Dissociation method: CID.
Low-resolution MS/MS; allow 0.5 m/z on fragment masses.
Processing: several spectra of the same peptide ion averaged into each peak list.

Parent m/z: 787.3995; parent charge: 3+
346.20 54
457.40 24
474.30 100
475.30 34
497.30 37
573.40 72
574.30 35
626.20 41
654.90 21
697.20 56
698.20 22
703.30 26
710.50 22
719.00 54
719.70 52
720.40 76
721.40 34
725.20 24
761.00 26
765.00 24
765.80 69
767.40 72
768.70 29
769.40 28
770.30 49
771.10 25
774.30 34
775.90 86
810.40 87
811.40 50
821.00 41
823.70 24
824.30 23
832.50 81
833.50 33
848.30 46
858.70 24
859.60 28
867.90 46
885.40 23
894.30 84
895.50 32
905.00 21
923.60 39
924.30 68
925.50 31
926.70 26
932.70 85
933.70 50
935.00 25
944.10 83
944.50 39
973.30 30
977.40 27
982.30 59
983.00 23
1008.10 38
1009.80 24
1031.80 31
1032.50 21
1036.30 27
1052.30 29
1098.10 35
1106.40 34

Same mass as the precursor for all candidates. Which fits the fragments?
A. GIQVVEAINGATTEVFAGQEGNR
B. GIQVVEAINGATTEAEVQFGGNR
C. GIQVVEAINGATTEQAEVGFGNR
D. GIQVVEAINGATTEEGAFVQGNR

Candidate D. Matched ions (b and y): 18 for A, 17 for B, 17 for C and 21 for D.

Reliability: almost certain
Marked peaks:
y(3)	346.20
y(4)	474.30
y(4) M+1	475.30
b(5)	497.30
y(5)	573.40
y(5) M+1	574.30
b(6)	626.20
y(12)²⁺	654.90
b(7)	697.20
b(7) M+1	698.20
y(6)-NH3	703.30
y(14)²⁺	719.00
y(6)	720.40
y(6) M+1	721.40
y(15)²⁺	775.90
b(8)	810.40
b(8) M+1	811.40
b(17)²⁺	821.00
y(16)²⁺	832.50
y(8)	848.30
y(17)²⁺	867.90
b(18)-H2O²⁺	885.40
b(18)²⁺	894.30
y(18)²⁺	932.70
b(19)-H2O²⁺	935.00
b(19)²⁺	944.10
y(9)	977.40
y(19)²⁺	982.30
b(20)²⁺	1008.10
y(20)²⁺	1031.80
b(21)²⁺	1036.30
y(10)	1106.40